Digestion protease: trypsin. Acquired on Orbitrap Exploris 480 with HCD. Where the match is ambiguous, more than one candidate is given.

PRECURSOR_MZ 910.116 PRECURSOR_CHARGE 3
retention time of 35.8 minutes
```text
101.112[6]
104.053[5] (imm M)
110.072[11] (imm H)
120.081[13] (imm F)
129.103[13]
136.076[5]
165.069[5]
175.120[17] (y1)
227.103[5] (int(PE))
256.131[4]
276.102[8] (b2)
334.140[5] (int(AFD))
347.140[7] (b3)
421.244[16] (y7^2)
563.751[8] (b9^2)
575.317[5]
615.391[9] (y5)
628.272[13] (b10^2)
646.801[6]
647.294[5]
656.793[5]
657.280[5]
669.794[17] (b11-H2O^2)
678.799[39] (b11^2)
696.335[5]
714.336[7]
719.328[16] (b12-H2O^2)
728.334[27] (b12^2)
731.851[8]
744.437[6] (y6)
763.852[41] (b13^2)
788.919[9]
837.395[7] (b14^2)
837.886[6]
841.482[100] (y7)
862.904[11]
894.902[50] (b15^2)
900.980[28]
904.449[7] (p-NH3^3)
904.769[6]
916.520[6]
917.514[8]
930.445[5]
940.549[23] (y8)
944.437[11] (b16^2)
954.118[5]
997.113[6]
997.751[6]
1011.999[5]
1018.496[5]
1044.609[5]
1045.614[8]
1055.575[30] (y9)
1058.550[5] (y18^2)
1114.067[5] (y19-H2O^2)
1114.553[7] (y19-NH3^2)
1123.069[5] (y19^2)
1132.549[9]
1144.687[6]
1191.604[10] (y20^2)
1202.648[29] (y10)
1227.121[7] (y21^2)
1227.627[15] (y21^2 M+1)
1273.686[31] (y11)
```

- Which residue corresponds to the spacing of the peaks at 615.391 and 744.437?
  The peaks are 129.046 apart, matching glutamate (E) with residue mass 129.043.

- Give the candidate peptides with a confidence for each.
  M(+15.99)QAHELREDETVAFDVPELLVDR [near certain, 99%]